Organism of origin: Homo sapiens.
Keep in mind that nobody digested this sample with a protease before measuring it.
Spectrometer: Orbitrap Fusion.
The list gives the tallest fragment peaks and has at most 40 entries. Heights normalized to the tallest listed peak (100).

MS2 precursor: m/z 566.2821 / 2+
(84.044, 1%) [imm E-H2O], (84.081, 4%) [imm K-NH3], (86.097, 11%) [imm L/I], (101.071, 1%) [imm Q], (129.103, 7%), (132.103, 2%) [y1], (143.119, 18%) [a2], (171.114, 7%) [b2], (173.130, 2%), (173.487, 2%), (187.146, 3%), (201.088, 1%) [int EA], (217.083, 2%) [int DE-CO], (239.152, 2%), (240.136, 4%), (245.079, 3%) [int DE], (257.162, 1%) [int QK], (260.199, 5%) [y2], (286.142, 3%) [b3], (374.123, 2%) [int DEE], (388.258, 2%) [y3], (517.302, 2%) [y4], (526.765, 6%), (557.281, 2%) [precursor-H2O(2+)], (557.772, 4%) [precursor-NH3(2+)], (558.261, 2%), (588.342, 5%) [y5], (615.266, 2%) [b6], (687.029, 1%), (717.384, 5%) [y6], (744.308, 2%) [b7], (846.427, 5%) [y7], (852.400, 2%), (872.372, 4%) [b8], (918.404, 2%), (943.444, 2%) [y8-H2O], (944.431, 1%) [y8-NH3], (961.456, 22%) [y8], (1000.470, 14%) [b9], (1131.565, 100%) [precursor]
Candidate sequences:
1. GLDEEAEQKL | almost certain
PTMs: none
Molecular formula: C47H78N12O20
Monoisotopic mass: 1130.5455 Da
Precursor error: +3.6 ppm
Intensity explained: 87%
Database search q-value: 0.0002
Taxon: Homo sapiens